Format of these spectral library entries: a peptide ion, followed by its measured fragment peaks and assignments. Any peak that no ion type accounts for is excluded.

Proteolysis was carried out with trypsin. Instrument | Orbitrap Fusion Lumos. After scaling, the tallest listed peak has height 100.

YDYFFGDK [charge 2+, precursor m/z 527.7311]
120.0807 30 Imm-F
129.1022 22 y1-H2O+
130.0861 6 y1-NH3+
136.0757 100 Imm-Y
147.1125 12 y1+
251.1025 19 a2+
262.1408 7 y2+
279.0979 16 b2+
283.1424 7 internal-YF-CO
311.1395 5 internal-YF
319.1625 18 y3+
426.1687 4 internal-DYF
466.2302 30 y4+
613.3001 17 y5+
776.3647 28 y6+
891.3888 21 y7+
How sure: confident, 99%

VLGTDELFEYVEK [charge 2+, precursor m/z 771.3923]
136.0759 18 Imm-Y
147.1126 16 y1+
185.1648 100 a2+
213.1593 34 b2+
276.1558 10 y2+
358.1632 10 internal-DEL
375.2268 10 y3+
538.2848 33 y4+
667.3309 17 y5+
814.3995 30 y6+
1056.5383 13 y8+
1171.5586 12 y9+
1329.6195 64 y11+
How sure: confident, 99%